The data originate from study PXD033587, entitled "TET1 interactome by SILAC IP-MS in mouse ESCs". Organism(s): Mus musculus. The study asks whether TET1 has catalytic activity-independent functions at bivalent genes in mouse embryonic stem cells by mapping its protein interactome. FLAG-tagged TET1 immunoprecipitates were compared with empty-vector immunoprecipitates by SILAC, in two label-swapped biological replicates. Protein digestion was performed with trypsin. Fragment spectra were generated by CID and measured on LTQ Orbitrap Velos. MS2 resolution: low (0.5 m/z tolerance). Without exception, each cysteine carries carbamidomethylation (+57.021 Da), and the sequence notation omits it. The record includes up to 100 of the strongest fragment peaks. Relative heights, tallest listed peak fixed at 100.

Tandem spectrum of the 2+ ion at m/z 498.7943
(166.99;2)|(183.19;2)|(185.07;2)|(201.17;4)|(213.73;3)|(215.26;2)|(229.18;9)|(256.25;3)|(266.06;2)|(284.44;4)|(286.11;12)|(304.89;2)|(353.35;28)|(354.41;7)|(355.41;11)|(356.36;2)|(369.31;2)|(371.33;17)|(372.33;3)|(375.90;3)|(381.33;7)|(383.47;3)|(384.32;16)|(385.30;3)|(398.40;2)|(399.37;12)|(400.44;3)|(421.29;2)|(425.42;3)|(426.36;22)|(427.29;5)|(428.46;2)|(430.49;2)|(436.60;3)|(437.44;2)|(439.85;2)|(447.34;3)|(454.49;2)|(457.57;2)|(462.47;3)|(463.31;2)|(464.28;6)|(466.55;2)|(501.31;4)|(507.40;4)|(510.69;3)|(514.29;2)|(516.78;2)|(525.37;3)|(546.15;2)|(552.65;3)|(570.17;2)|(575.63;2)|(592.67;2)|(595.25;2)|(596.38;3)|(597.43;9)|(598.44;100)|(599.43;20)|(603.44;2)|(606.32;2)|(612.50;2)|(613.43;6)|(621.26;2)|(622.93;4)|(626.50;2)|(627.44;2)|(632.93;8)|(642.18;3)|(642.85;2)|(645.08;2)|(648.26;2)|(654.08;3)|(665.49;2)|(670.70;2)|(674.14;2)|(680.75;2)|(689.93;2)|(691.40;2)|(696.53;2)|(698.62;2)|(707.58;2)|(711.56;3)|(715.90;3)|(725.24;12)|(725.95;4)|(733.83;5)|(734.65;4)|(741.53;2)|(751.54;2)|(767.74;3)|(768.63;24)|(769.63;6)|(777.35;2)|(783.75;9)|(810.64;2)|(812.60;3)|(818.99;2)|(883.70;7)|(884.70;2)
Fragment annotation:
- 256.25: y2 +AR[+10.0083]
- 384.32: y3 +Q
- 598.44: y5 +TI
- 711.56: y6 +I
- 768.63: y7 +G
- 229.18: b2 +ID
- 286.11: b3 +G
- 399.37: b4 +I
- 613.43: b6 +TI
- 812.60: b8 +QA
- 381.33: b4-H2O
- 201.17: a2
- 371.33: a4
- 385.30: y3 M+1
- 400.44: b4 M+1
- 599.43: y5 M+1
- 769.63: y7 M+1
Putative IDs:
- IDGITIQAR[+10.0083]: 0.99
Mods: a heavy SILAC label on R9
Elemental formula: C36[13C]6H75N9[15N]4O14
Mass error: +10.2 ppm
Matched intensity: 46%
Backbone bonds with an ion: 6 of 8
Protein: Spectrin alpha chain, non-erythrocytic 1 (Sptan1, P16546)
Position in protein: 734-742
Organism: Mus musculus
Neutral mass: 995.574 Da
Residues whose order the peaks leave open: I1-D2, T5-I6